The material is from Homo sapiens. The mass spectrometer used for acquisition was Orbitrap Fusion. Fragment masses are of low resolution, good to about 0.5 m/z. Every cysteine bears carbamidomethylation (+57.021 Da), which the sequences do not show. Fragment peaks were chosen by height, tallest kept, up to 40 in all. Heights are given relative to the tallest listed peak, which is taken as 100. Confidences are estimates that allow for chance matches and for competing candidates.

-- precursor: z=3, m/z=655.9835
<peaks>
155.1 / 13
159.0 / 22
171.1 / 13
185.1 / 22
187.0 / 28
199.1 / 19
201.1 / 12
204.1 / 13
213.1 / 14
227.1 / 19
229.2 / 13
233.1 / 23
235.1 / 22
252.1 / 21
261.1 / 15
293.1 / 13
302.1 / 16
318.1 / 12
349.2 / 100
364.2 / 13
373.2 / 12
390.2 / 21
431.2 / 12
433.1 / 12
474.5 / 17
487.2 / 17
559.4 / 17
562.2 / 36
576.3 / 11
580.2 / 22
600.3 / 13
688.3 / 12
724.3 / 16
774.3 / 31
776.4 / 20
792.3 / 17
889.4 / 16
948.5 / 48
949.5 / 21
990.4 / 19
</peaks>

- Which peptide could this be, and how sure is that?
  1) ESPHEPDPEPYEPIPPK(+8.01) [99%]

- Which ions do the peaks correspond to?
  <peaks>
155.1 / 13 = y1
159.0 / 22 = ?
171.1 / 13 = ?
185.1 / 22 = ?
187.0 / 28 = ?
199.1 / 19 = b2-H2O
201.1 / 12 = ?
204.1 / 13 = ?
213.1 / 14 = ?
227.1 / 19 = ?
229.2 / 13 = ?
233.1 / 23 = ?
235.1 / 22 = ?
252.1 / 21 = y2
261.1 / 15 = ?
293.1 / 13 = ?
302.1 / 16 = ?
318.1 / 12 = ?
349.2 / 100 = y3
364.2 / 13 = ?
373.2 / 12 = ?
390.2 / 21 = ?
431.2 / 12 = ?
433.1 / 12 = b4-H2O
474.5 / 17 = ?
487.2 / 17 = ?
559.4 / 17 = y5
562.2 / 36 = b5-H2O
576.3 / 11 = ?
580.2 / 22 = b5
600.3 / 13 = ?
688.3 / 12 = y6
724.3 / 16 = ?
774.3 / 31 = b7-H2O
776.4 / 20 = ?
792.3 / 17 = b7
889.4 / 16 = b8
948.5 / 48 = y8
949.5 / 21 = y8 M+1
990.4 / 19 = ?
</peaks>